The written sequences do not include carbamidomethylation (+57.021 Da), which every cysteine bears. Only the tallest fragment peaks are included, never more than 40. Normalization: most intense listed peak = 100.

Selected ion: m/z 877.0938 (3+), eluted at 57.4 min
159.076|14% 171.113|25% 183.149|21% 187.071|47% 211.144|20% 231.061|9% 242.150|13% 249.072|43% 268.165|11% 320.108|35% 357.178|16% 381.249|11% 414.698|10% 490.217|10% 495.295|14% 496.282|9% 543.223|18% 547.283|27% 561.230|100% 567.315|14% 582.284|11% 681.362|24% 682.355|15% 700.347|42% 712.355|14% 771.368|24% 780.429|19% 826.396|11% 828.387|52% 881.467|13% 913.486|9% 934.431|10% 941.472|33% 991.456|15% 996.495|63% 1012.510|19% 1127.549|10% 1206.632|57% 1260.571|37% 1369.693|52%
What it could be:
1. VAGGPLGEVTDPLYPGGSFDPLGLADD	probable, 90%
Modifications: none | Error: +0.0 ppm | Explained intensity: 71% | Backbone bonds with an ion: 12 of 26 | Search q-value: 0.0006 | Order not shown by the fragments: V1-A2, G3-L6, G7-E8, P12-L13, P15-D20, P21-L22, G23-L24
Ions assigned: {"249.07": "y2+", "320.11": "y3+", "490.22": "y5+", "700.35": "y7+", "1260.57": "y13+", "171.11": "b2+", "495.30": "b6+", "681.36": "b8+", "780.43": "b9+", "881.47": "b10+", "996.50": "b11+", "1206.63": "b13+", "1369.69": "b14+", "231.06": "y2-H2O+", "159.08": "internal GE-CO", "183.15": "internal PL-CO", "187.07": "internal GE", "211.14": "internal PL", "242.15": "internal GLA", "268.17": "internal GPL", "357.18": "internal GLAD", "381.25": "internal PLGL", "561.23": "internal PGGSFD", "567.32": "internal PLGLAD"}

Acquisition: Derived from Nicotiana benthamiana. Conditions of this sample: material: leaf; treatment: biotin labelling; time: 2 h; extract: streptavidin enrichment of biotinylated proteins. Digestion of the proteins employed trypsin. Run on Q Exactive, fragmented with HCD.